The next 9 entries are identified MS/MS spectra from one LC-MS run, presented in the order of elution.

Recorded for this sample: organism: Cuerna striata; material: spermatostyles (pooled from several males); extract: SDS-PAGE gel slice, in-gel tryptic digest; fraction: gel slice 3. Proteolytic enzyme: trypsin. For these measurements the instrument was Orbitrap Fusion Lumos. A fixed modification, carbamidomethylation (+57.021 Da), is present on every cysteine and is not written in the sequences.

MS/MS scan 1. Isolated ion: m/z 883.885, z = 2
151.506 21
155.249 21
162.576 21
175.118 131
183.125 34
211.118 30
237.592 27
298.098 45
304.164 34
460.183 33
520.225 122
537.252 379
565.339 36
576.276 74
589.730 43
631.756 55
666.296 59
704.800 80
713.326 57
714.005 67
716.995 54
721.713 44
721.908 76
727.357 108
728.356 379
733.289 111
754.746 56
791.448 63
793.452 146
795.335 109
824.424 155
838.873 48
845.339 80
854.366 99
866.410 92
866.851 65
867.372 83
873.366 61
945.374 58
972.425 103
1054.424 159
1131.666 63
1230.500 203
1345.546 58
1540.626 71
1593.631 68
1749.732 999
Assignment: RAGHDEEVCHGTNER
How sure: 99%
PTMs: only the fixed ones | Matched intensity: 35% | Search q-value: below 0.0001
Peak identities: y1 (175.118), b2-17 (211.118), y2 (304.164), b5-17 (520.225), b5 (537.252), y5 (576.276), b6 (666.296), y6 (713.326), y12-17^2 (733.289), b7 (795.335), y7 (873.366), y8 (972.425), b9 (1054.424), y10 (1230.500), y11 (1345.546), y14-17 (1593.631)

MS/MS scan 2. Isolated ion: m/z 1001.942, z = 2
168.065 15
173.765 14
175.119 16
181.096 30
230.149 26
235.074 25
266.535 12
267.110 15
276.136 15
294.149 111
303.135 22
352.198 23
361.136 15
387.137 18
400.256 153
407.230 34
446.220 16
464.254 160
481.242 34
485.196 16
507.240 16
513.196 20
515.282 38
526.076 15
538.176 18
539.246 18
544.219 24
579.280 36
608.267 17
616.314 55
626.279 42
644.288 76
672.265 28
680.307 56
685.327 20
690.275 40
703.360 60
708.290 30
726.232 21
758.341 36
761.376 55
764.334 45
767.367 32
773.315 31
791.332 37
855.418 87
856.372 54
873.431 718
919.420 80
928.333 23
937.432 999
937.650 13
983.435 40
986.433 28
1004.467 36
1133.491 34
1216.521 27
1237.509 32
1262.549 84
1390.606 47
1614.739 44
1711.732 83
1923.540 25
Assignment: YQPSHQEEQDAKEEER
How sure: 90%
PTMs: none | Matched intensity: 11% | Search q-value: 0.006
Peak identities: y1 (175.119), y6 (761.376), y12^2 (764.334), y14^2 (856.372), y8 (1004.467), y9 (1133.491), y10 (1262.549), y11 (1390.606), y14 (1711.732)

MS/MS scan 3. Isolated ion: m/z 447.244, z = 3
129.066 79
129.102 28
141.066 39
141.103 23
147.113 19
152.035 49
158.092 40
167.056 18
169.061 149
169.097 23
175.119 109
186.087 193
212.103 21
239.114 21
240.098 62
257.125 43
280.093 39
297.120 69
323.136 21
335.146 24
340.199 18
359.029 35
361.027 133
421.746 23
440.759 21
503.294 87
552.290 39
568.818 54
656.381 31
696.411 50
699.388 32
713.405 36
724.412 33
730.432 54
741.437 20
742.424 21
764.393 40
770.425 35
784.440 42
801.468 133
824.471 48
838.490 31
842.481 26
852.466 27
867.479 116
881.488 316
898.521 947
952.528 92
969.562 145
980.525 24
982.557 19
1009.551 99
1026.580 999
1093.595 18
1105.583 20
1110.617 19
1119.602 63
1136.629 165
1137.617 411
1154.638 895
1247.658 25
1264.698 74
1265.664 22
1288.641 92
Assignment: GQQGAPVGRGTGVR
How sure: 90%
PTMs: none | Matched intensity: 77% | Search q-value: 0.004
Peak identities: int GA (129.066), int AP-28 (141.103), a2 (158.092), b2-17 (169.061), int AP (169.097), y1 (175.119), b2 (186.087), int QQ (257.125), b3-17 (297.120), y9-18^2 (440.759), y12-18^2 (568.818), y8-17 (784.440), y8 (801.468), y9-17 (881.488), y9 (898.521), y10-17 (952.528), y10 (969.562), y11-17 (1009.551), y11 (1026.580), y12-18 (1136.629), y12-17 (1137.617), y12 (1154.638), y13-18 (1264.698), y13-17 (1265.664)

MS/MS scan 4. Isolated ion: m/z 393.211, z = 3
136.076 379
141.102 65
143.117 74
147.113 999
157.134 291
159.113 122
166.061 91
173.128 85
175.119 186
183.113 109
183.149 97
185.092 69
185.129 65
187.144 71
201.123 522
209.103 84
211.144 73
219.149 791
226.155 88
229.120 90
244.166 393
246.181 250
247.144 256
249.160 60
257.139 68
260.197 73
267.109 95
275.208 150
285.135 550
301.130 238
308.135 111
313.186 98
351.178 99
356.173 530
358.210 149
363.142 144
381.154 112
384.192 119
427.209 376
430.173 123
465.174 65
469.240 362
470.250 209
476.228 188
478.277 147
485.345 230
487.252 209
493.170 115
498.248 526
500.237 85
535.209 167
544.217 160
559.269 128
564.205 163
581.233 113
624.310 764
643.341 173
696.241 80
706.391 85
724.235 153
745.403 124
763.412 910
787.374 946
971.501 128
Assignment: SPSSLDLPHPK
How sure: 90%
PTMs: none | Matched intensity: 12% | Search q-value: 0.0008
Peak identities: y1 (147.113), b2 (185.092), y2-18 (226.155), y2 (244.166), y4 (478.277), y6 (706.391)

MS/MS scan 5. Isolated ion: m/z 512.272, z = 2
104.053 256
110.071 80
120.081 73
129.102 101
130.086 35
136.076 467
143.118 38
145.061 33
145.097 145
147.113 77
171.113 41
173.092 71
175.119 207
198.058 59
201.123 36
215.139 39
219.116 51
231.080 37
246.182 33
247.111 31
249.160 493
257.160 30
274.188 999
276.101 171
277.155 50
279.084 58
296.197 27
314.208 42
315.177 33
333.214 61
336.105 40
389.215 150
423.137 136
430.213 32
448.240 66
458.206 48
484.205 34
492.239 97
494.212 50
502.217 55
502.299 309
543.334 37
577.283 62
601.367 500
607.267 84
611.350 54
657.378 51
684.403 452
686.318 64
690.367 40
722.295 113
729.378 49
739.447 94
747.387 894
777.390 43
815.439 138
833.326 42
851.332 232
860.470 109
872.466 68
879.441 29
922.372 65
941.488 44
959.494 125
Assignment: YIGLEDSVK
How sure: 99%
PTMs: none | Matched intensity: 31% | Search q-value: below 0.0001
Peak identities: y1-18 (129.102), y1-17 (130.086), Imm-Y (136.076), y1 (147.113), y2 (246.182), a2 (249.160), b2 (277.155), y3 (333.214), y4 (448.240), y5 (577.283), y6 (690.367), y7-18 (729.378), y7 (747.387), y8 (860.470)
Probable co-eluting peptide: SGMM(+15.99)VIDVR [z=2] - b2 (145.061), y1 (175.119), y2 (274.188), b3 (276.101), y3 (389.215), b4 (423.137), y4 (502.299), y5 (601.367), y7 (879.441)

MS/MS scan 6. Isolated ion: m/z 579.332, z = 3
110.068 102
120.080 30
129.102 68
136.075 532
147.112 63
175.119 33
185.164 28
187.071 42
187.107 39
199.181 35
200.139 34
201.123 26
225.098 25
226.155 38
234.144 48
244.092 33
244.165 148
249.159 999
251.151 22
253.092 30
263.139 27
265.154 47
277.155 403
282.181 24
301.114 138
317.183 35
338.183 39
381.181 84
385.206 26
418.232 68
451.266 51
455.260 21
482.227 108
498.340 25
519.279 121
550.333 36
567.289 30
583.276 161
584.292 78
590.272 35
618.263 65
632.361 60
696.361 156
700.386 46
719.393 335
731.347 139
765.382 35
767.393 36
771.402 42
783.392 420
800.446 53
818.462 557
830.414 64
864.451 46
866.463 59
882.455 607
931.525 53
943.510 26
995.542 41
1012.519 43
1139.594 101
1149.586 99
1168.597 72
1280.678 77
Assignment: LDHDHLVISHLIVPK
How sure: 90%
PTMs: none | Matched intensity: 13% | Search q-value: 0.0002
Peak identities: y1-18 (129.102), y1 (147.112), a2 (201.123), y2-18 (226.155), y2 (244.165), a3 (338.183), a5 (590.272), b5 (618.263), b6 (731.347), b7 (830.414), b9-18 (1012.519), b10-18 (1149.586), b11 (1280.678)
Probable co-eluting peptide: YIVSLTTM(+15.99)SK [z=2] - y2 (234.144), b2 (277.155), y3 (381.181), y4 (482.227), y5 (583.276), y6 (696.361), y7 (783.392), y8 (882.455), y9 (995.542)

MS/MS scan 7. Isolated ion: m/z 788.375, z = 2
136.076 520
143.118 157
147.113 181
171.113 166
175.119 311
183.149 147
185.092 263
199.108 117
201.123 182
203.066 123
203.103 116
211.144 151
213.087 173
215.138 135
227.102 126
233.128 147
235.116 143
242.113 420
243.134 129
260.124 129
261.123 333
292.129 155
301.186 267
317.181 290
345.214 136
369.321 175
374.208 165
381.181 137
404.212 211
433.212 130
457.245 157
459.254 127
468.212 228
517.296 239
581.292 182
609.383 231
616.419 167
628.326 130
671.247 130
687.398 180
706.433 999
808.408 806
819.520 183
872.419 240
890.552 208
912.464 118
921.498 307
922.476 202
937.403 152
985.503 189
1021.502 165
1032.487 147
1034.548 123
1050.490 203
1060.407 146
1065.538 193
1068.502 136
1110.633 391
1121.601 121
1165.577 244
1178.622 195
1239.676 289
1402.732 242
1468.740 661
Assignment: DSMGSILYQLSSM(+15.99)K
How sure: 90%
PTMs: oxidation on M13 | Matched intensity: 20% | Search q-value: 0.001
Peak identities: Imm-Y (136.076), y1 (147.113), b2 (203.066), y3-64 (317.181), y3 (381.181), y4-64 (404.212), y4 (468.212), y5-64 (517.296), y5 (581.292), y7 (872.419), y8-64 (921.498), y8 (985.503)
Probable co-eluting peptide: TTGIVLDSGDGVSHTVPIYEGYALPHAILR [z=4] - y1 (175.119), b2 (203.103), b3 (260.124), y5 (609.383), y6 (706.433), y7 (819.520), y8 (890.552), y10 (1110.633), y11 (1239.676)

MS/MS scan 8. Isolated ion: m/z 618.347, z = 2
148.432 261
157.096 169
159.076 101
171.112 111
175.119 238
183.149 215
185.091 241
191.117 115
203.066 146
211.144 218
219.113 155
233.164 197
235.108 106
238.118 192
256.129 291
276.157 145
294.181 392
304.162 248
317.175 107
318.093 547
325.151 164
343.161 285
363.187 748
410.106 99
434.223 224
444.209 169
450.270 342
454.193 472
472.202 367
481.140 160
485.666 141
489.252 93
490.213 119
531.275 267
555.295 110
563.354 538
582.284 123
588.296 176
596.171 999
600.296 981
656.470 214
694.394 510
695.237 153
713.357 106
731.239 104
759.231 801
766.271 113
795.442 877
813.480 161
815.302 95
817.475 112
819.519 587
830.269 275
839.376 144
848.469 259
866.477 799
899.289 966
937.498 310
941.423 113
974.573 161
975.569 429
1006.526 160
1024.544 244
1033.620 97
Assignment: SDDVYLALLVK
How sure: 90%
PTMs: none | Matched intensity: 5% | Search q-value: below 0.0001
Peak identities: b2 (203.066), b3 (318.093), y6 (656.470), y9 (1033.620)
Probable co-eluting peptide: M(+15.99)M(+15.99)DADYASAATMLGVFK [z=3] - y2 (294.181), b3 (410.106), y4 (450.270), b4 (481.140), y5 (563.354), b5 (596.171), y6 (694.394), b6 (759.231), y7 (795.442), b7 (830.269), y8 (866.477), y10 (1024.544)

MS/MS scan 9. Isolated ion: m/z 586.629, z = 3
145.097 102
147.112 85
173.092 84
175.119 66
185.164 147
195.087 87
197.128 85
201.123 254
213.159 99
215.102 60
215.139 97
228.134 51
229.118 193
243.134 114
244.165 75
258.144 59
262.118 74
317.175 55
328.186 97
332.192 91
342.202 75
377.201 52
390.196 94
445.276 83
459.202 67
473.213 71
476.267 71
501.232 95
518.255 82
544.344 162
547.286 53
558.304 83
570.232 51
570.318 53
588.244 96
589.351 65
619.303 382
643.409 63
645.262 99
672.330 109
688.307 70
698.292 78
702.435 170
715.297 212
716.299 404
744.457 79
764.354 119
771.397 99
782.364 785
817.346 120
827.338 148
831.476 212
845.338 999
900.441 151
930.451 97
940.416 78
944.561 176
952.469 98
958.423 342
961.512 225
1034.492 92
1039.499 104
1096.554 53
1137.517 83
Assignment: TAFNLTASGIYTQNEK
How sure: 99%
PTMs: none | Matched intensity: 24% | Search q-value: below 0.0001
Peak identities: a2 (145.097), y1 (147.112), b2 (173.092), y2-18 (258.144), y3 (390.196), y4-17 (501.232), y4 (518.255), b5 (547.286), y5 (619.303), y6-18 (764.354), y6 (782.364), y8 (952.469), y9 (1039.499)
Probable co-eluting peptide: KLDWEVELTVVIGQK [z=3] - y3 (332.192), y4 (445.276), y5 (544.344), y6 (643.409), b5 (672.330), y7 (744.457), b6 (771.397), b7 (900.441)